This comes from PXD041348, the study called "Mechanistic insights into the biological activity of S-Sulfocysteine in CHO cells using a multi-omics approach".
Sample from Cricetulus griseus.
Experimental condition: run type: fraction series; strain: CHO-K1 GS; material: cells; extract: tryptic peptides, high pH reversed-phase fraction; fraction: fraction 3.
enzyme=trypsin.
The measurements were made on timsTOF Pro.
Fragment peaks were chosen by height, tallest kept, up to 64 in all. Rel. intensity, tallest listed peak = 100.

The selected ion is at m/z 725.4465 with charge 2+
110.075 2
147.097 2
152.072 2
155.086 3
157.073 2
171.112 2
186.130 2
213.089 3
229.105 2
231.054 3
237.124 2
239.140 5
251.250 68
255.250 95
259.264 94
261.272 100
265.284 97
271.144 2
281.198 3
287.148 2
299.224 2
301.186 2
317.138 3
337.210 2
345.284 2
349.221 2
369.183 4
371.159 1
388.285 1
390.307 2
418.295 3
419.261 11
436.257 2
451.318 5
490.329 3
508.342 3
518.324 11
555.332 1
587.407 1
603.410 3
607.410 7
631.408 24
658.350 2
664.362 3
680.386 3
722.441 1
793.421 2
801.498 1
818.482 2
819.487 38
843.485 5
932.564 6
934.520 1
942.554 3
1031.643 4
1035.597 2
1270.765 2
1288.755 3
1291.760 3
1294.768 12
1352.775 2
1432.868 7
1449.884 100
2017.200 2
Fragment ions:
ion	m/z
b1	419.261
y1	451.318
a2	490.329
y2	508.342
b2	518.324
a3	603.410
y3	607.410
b3	631.408
y4	722.441
y5	819.487
b5	843.485
y6	932.564
b6	942.554
y7	1031.643
parent	1449.884
Match: [+304.2071]-NVLPDVGK[+304.2071]
Match confidence: confident
Next best: none
Monoisotopic mass: 1448.8848 Da
Mass error: -4.4 ppm
Bonds covered: 7 of 7
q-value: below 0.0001
Neutral mass: 1448.878 Da